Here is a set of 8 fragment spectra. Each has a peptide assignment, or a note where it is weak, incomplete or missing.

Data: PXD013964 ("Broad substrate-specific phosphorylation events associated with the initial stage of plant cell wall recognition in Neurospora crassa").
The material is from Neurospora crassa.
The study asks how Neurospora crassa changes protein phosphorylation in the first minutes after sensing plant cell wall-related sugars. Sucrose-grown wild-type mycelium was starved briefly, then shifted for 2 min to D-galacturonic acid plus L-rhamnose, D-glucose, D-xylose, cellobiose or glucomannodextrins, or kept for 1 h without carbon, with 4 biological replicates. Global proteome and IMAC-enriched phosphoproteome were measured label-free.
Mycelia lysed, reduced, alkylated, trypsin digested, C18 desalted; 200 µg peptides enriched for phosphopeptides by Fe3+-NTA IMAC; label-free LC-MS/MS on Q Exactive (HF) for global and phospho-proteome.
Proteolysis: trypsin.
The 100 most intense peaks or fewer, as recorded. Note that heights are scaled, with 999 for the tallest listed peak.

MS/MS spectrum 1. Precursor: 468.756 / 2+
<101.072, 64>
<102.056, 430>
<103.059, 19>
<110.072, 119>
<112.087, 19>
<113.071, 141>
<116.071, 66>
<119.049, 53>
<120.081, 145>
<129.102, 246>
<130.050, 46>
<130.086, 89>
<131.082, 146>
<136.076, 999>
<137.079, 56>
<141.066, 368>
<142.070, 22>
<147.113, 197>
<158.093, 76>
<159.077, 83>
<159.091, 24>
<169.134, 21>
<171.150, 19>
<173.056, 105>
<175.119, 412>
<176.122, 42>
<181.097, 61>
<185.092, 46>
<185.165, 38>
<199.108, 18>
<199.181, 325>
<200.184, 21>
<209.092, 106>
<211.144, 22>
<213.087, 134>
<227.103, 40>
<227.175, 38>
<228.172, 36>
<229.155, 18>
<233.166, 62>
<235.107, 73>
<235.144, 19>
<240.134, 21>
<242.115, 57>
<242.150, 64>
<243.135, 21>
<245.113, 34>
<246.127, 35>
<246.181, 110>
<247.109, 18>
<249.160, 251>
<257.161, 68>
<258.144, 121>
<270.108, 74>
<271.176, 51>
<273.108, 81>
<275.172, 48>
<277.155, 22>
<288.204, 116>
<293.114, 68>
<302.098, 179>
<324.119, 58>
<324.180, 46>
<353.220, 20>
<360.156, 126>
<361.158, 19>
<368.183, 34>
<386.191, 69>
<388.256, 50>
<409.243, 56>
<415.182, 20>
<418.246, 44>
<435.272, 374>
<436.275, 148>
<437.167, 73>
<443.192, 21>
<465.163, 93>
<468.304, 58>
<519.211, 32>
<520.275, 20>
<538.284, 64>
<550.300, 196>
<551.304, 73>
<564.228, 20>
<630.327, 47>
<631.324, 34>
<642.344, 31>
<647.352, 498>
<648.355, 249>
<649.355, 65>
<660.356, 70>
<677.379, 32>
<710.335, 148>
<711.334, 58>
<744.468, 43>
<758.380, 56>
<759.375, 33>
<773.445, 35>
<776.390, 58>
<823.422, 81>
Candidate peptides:
  LLGDEYVK: 99%
Formula: C43H69N9O14
Calculated mass: 935.4964 Da
Matched intensity: 34%
Protein match: Succinate dehydrogenase assembly factor 3, mitochondrial (acu-17, Q7SF55)
Labelled peaks:
- imm. Y, 136.076
- imm. E, 102.056
- a2, 199.181
- y1-H2O, 129.102
- y1, 147.113
- int. GDE, 302.098
- y6, 710.335
- y2, 246.181
- int. GDEY, 465.163
- y1-NH3, 130.086
- y7, 823.422
- y4, 538.284
- y6 isotope, 711.334
- imm. Y isotope, 137.079
- y3, 409.243
- b2, 227.175
- y2-H2O, 228.172
- a2 isotope, 200.184
- y4-H2O, 520.275
- int. LGDE, 415.182
- imm. E isotope, 103.059
- y2-NH3, 229.155

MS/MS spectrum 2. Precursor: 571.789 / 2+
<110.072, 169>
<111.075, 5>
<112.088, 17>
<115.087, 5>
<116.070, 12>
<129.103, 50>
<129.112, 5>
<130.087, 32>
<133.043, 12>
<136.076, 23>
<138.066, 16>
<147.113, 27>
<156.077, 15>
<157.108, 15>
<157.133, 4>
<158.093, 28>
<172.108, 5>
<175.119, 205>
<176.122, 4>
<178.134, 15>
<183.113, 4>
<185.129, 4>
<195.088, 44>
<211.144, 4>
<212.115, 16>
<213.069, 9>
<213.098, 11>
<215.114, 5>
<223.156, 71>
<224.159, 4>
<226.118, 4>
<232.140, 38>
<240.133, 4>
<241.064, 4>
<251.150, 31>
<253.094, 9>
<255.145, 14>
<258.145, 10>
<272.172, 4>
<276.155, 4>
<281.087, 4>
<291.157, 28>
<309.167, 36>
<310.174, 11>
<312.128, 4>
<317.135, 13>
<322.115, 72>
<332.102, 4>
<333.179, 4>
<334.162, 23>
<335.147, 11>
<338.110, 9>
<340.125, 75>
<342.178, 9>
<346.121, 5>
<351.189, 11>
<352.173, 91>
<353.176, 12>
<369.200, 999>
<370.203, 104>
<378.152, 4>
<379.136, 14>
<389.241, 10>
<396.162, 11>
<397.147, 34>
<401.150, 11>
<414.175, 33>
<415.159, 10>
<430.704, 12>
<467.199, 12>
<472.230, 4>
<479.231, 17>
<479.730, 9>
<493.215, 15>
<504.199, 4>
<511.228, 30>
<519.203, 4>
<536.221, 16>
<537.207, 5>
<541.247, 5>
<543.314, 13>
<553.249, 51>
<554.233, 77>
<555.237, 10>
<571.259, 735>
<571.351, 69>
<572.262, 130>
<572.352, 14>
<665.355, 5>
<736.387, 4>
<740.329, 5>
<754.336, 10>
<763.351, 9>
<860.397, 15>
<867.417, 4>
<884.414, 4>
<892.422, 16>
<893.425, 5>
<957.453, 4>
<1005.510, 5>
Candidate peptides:
  HISASEELEK: 90%
Formula: C48H79N13O19
Calculated mass: 1141.5615 Da
Matched intensity: 12%
Protein match: UDP-glucose:glycoprotein glucosyltransferase (NCU02349, Q7S407)
Labelled peaks:
- imm. H, 110.072
- a2, 223.156
- y1-H2O, 129.103
- y1-NH3, 130.087
- b2, 251.150
- y1, 147.113
- y8, 892.422
- y2-H2O, 258.145
- b7, 754.336
- y3, 389.241
- y9, 1005.510
- imm. H isotope, 111.075
- y8 isotope, 893.425
- y2, 276.155
- a2 isotope, 224.159
- b8, 867.417

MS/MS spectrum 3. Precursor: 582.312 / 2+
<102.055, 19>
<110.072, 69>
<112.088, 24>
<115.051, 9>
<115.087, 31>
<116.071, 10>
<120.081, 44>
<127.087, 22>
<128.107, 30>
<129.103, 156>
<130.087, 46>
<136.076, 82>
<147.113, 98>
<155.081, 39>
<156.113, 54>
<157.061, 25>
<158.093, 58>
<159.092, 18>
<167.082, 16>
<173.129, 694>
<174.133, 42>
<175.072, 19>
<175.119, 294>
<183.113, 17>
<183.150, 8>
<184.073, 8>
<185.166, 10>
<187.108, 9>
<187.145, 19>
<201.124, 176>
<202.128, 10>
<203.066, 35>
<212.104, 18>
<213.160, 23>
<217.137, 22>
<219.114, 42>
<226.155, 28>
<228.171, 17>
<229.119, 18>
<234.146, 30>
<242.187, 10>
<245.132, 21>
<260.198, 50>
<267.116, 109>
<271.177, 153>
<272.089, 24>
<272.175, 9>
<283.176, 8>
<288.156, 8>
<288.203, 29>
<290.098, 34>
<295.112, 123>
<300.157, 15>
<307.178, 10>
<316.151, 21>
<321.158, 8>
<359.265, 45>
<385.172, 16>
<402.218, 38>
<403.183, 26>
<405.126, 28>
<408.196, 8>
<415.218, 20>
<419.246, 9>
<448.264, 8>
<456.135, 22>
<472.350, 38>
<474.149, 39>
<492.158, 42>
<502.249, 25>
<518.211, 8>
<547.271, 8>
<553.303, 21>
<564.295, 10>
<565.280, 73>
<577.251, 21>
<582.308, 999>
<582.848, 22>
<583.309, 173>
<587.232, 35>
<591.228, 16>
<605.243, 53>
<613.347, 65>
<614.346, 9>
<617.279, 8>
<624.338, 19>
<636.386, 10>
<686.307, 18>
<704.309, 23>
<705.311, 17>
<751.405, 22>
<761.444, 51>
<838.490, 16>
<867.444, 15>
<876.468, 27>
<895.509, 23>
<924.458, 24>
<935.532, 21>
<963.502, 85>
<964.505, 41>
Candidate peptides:
  SLSDSSDIVIK: 99%
Formula: C49H86N12O20
Calculated mass: 1162.6081 Da
Matched intensity: 34%
Protein match: Actin-6 (arp2, Q1K5W6)
Labelled peaks:
- a2, 173.129
- b2, 201.124
- y1-H2O, 129.103
- y1, 147.113
- y9, 963.502
- y7, 761.444
- y2, 260.198
- y1-NH3, 130.087
- y3, 359.265
- a2 isotope, 174.133
- y9 isotope, 964.505
- y4, 472.350
- int. SDS, 290.098
- int. DSSD, 405.126
- y8, 876.468
- b4, 403.183
- int. SDS-H2O, 272.089
- int. LSD, 316.151
- b6, 577.251
- int. SDIV, 415.218
- b2-H2O, 183.113
- b4-H2O, 385.172
- b2 isotope, 202.128
- y2-H2O, 242.187
- b3, 288.156

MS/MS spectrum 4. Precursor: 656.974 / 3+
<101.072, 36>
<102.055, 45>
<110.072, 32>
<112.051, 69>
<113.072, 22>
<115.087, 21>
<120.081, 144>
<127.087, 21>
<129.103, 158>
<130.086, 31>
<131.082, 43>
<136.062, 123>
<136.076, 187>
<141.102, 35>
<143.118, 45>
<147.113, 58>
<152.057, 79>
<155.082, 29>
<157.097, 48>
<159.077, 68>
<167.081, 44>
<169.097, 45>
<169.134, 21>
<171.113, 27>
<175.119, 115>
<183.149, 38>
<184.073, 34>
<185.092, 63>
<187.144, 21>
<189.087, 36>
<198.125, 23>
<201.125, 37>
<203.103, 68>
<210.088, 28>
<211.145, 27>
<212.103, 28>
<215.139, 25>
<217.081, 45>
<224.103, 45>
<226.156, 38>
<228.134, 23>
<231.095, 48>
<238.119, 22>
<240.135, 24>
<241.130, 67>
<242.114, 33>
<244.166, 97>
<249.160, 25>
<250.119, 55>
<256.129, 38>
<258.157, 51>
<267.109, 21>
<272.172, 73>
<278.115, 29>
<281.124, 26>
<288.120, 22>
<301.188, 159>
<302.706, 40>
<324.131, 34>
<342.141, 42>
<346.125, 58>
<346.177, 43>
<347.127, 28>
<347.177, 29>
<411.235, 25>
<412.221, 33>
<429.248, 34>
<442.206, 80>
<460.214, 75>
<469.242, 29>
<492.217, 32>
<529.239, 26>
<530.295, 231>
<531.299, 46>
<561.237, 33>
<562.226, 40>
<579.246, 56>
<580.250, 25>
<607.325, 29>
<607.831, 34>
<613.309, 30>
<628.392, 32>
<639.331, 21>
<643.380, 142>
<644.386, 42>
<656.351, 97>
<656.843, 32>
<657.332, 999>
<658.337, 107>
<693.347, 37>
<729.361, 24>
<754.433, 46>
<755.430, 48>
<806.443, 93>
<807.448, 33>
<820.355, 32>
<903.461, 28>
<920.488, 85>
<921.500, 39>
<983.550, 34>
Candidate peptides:
  GTSNPAS[Phospho]PSGLNYITQGPK: 65%
  GTS[Phospho]NPASPSGLNYITQGPK: 30%
Protein match: FKH1 (NCU00019, Q7RY86)
Labelled peaks for the leading candidate:
- y5, 530.295
- imm. Y, 136.076
- y3, 301.188
- y1-H2O, 129.103
- y6, 643.380
- y2, 244.166
- y7, 806.443
- y8, 920.488
- b2, 159.077
- y1, 147.113
- y5 isotope, 531.299
- int. PSG-H2O, 224.103
- a2, 131.082
- y6 isotope, 644.386
- b4-H2O, 342.141
- y2-H2O, 226.156
- imm. Q, 101.072
- y4, 429.248
- y4-NH3, 412.221
- y7 isotope, 807.448
- int. PSG, 242.114
- y1-NH3, 130.086
- int. PSGLN, 469.242
- y8-NH3, 903.461
- y4-H2O, 411.235

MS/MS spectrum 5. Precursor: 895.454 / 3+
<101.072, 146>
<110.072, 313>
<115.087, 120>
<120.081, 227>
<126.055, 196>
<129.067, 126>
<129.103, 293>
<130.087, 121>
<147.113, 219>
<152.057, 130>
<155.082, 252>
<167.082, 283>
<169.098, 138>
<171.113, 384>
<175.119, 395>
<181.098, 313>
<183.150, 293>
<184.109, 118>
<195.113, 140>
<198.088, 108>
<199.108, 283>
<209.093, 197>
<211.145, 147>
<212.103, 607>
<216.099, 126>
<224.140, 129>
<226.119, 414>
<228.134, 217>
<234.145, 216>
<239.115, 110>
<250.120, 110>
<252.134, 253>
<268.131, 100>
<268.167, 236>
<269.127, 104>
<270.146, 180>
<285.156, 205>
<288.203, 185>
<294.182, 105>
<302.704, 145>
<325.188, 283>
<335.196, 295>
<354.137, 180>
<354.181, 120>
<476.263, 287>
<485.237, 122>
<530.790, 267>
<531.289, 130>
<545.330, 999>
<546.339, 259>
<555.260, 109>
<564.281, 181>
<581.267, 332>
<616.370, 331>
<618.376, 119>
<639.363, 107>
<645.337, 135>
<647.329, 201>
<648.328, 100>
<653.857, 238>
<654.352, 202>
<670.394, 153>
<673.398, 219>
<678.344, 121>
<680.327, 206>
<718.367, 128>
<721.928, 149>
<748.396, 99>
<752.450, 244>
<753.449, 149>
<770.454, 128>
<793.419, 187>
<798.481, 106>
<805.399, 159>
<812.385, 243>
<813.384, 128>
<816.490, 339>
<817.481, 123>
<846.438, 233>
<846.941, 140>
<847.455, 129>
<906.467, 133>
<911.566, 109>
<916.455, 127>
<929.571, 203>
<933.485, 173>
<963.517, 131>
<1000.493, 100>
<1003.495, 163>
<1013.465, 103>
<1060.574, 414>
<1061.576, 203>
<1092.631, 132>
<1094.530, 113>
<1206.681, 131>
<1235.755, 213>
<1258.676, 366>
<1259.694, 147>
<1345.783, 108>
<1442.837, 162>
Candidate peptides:
  LNGINS[Phospho]PPASPNLAPTPGLLTSDMVK: 85%
  LNGINSPPAS[Phospho]PNLAPTPGLLTSDMVK: 10%
Formula: C114H191N30O40PS
Calculated mass: 2683.3292 Da
Matched intensity: 17%
Protein match: Fungal specific transcription factor (col-26, Q1K639)
Labelled peaks for the leading candidate:
- y10, 1060.574
- y12, 1258.676
- y1-H2O, 129.103
- y10²⁺, 530.790
- b9-H3PO4, 846.438
- y1, 147.113
- b2, 228.134
- y6, 680.327
- b3, 285.156
- y10 isotope, 1061.576
- y7, 793.419
- b10-H3PO4, 933.485
- y9, 963.517
- y10²⁺ isotope, 531.289
- y1-NH3, 130.087
- b3-NH3, 268.131

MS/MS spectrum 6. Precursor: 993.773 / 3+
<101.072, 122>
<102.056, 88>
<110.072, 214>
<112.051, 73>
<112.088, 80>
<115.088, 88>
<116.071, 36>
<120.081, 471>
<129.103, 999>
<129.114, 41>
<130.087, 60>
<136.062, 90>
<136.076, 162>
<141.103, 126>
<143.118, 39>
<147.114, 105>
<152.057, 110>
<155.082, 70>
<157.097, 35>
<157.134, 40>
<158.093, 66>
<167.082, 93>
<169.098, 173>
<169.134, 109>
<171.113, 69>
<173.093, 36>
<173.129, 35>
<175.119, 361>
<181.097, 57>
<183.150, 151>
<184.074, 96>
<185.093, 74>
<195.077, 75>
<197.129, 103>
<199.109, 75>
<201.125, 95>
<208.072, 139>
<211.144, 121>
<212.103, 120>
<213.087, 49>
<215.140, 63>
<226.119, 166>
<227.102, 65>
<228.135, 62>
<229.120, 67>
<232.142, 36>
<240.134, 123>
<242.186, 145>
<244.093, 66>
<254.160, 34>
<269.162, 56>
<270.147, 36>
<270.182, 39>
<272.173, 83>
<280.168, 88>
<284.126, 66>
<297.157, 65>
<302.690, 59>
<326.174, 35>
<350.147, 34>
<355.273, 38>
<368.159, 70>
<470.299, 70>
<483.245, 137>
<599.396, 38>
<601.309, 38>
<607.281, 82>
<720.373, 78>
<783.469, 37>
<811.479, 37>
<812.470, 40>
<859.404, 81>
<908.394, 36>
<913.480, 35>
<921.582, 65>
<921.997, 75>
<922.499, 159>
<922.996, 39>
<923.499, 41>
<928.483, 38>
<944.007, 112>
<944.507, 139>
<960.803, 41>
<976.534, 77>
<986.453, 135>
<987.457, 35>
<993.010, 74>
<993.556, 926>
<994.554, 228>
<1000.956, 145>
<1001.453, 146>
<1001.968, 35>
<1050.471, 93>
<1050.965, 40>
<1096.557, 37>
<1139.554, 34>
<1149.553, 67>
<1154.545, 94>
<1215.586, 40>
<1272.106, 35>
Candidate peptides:
  LKIDDVVPADGDRS[Phospho]PS[Phospho]PAPQYDNHGR: 90%
Formula: C120H189N37O48P2
Calculated mass: 2978.2961 Da
Matched intensity: 19%
Protein match: Branchpoint-bridging protein (bbp-1, Q8NIW7)
Labelled peaks:
- y1, 175.119
- imm. H, 110.072
- imm. Y, 136.076
- b2, 242.186
- y4, 483.245
- y8, 986.453
- imm. Q, 101.072
- b3-H2O²⁺, 169.134
- y10, 1154.545
- imm. R-NH3, 112.088
- b4, 470.299
- y1-NH3, 158.093
- imm. R, 129.114
- b3, 355.273
- b7, 783.469
- y2, 232.142
- y16-H3PO4²⁺, 908.394
- y8 isotope, 987.457

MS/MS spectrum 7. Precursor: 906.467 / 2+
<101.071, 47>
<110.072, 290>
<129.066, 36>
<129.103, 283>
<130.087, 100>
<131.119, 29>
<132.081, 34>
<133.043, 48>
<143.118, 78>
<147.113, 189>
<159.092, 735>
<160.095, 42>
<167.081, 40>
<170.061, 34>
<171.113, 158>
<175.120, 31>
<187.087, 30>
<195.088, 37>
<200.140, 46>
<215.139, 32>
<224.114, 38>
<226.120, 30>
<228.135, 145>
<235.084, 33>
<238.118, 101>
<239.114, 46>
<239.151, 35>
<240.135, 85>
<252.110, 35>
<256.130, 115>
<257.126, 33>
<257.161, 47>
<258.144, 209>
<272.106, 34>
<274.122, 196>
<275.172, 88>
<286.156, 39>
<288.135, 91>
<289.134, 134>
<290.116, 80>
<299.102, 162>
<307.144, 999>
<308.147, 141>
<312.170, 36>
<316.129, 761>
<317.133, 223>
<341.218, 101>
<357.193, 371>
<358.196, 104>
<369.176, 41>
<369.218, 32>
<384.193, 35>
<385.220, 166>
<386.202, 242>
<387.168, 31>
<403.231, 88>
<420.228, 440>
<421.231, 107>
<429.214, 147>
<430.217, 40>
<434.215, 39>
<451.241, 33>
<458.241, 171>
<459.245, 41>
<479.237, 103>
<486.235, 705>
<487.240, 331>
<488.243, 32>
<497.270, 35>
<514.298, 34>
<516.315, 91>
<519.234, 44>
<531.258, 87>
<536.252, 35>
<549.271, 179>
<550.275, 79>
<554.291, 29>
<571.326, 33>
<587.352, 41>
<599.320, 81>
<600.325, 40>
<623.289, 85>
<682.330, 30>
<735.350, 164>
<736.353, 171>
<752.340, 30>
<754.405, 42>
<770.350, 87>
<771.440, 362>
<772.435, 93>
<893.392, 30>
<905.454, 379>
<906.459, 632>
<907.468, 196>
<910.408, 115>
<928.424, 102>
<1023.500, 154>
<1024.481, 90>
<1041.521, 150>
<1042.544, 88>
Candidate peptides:
  NLNHGSFGTIPSAIQQK: 90%
Formula: C79H126N24O25
Calculated mass: 1810.9326 Da
Matched intensity: 28%
Protein match: Hercynylcysteine sulfoxide lyase (egt-2, A7UX13)
Labelled peaks:
- y7, 771.440
- imm. H, 110.072
- y1-H2O, 129.103
- y3-NH3, 386.202
- y2-NH3, 258.144
- y1, 147.113
- y3-H2O, 385.220
- b10-H2O, 1023.500
- b10, 1041.521
- b2, 228.135
- int. PSA, 256.130
- b9-H2O, 910.408
- b4, 479.237
- b9, 928.424
- int. PSA-H2O, 238.118
- y1-NH3, 130.087
- y4, 516.315
- b10-NH3, 1024.481
- y2, 275.172
- y3, 403.231
- b7, 770.350
- b6, 623.289
- imm. Q, 101.071
- y2-H2O, 257.161
- a2, 200.140
- b5-NH3, 519.234
- y7-NH3, 754.405
- y5, 587.352
- int. PSAIQ, 497.270
- b5, 536.252
- a4, 451.241
- b7-H2O, 752.340

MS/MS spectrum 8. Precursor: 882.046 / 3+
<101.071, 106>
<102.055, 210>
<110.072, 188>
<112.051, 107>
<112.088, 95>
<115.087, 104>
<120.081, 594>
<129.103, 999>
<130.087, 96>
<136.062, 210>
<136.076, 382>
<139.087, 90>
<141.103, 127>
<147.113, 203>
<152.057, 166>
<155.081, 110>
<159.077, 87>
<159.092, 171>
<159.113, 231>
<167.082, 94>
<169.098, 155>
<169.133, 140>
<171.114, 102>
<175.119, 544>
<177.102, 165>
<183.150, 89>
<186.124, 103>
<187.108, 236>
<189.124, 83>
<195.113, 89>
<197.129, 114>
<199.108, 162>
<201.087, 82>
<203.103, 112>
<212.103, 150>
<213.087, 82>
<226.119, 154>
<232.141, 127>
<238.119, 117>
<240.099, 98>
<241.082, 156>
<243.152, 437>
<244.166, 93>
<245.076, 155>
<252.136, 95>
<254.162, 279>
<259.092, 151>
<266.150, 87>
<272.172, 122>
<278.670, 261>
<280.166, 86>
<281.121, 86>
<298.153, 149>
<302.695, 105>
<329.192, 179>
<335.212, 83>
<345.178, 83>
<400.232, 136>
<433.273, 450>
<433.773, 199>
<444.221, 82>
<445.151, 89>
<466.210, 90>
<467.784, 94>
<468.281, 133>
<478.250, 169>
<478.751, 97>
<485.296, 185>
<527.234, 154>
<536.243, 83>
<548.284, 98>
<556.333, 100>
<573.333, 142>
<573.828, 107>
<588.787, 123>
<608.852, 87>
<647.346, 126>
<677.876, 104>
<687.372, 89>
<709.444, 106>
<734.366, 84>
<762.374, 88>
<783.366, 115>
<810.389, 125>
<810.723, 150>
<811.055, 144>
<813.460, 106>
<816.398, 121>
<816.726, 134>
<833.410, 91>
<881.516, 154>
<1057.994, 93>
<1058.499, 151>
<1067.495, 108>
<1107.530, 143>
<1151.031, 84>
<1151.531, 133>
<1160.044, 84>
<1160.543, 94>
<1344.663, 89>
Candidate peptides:
  RPSLNHANT[Phospho]MPAS[Phospho]PTFDVAASGSR: 55%
  RPS[Phospho]LNHANTMPAS[Phospho]PTFDVAASGSR: 35%
  other: 10%
Protein match: Uncharacterized protein (NCU07123, Q7S6C9)
Labelled peaks for the leading candidate:
- imm. F, 120.081
- y1, 175.119
- b2, 254.162
- imm. H, 110.072
- b9-H2O²⁺, 527.234
- y11, 1107.530
- y7, 647.346
- y12-H3PO4²⁺, 588.787
- y6, 548.284
- imm. R-NH3, 112.088
- b6-H2O, 687.372
- y14-H3PO4, 1344.663
- y8, 762.374
- b9²⁺, 536.243